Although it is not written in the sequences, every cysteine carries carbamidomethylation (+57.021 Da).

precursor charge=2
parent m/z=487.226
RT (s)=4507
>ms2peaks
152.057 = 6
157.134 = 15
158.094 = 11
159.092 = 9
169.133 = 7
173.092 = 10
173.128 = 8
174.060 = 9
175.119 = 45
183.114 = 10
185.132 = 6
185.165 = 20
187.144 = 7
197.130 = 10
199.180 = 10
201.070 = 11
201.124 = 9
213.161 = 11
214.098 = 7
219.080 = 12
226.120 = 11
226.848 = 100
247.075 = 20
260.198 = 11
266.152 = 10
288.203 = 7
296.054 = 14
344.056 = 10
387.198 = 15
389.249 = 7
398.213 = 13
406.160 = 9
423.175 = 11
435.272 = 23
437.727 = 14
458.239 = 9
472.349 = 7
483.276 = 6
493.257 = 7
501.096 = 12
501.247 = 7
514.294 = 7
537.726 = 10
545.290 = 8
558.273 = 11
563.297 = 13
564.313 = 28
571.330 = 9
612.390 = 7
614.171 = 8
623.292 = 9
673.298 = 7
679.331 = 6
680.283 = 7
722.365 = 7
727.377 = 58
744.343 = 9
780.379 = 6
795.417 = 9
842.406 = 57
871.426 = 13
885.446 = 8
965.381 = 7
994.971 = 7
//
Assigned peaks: [(727.377, "y5"), (842.406, "y6"), (175.119, "y1"), (564.313, "y4"), (435.272, "y3"), (247.075, "b2"), (219.080, "a2"), (158.094, "y1-NH3"), (288.203, "y2")]
Possible sequences:
1) MDYEFLR (confidence 0.99)
PTMs: none
Chemical formula: C44H64N10O13S
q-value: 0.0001
From protein: UPF0231 protein YacL (yacL, P0A8E6)
Species: Escherichia coli
Precursor neutral mass: 972.437 Da

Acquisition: Species of origin: Escherichia coli. Conditions of this sample: material: cells. Enzymatic digestion was performed using trypsin. Tandem mass spectra were obtained by HCD.